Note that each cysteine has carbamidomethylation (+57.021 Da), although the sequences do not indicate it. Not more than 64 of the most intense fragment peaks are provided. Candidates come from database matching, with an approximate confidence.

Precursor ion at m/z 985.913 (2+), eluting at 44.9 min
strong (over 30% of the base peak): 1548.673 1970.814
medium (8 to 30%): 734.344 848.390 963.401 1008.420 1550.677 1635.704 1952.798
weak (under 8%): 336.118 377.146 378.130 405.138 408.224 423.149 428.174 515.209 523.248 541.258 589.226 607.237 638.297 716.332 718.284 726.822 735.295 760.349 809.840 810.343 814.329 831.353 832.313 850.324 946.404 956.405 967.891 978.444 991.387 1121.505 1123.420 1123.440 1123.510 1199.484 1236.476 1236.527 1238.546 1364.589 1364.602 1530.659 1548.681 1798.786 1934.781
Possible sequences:
  GDYSPSQDICNPNDGFGK (confidence 99%)
Modifications: only the fixed ones; Elemental formula: C82H119N23O32S; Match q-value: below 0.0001; Precursor neutral mass: 1969.811 Da; Stretches of unproven order: G1-D2, P5-S6, P12-N13, G15-K18
Explained peaks:
precursor	1970.814
y14	1548.673
y7	734.344
y15	1635.704
y9	1008.420
y8	848.390
b9	963.401
y14-18	1530.659
b7	735.295
y4	408.224
y16	1798.786
b4	423.149
b8	850.324
b3	336.118
b10	1123.440
b4-18	405.138
y5	523.248
y10	1121.505
y11	1236.527
b8-18	832.313
int PSQD	428.174
int PSQDI	541.258
y8-17	831.353
b6	607.237
y9-17	991.387
b6-18	589.226
y7-18	716.332
int DGFG	377.146
y12	1364.589
y15-17^2 M+1	810.343
y15-17^2	809.840

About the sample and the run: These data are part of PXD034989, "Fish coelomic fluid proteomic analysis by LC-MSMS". The peptides come from proteins digested with trypsin. MS used: timsTOF Pro.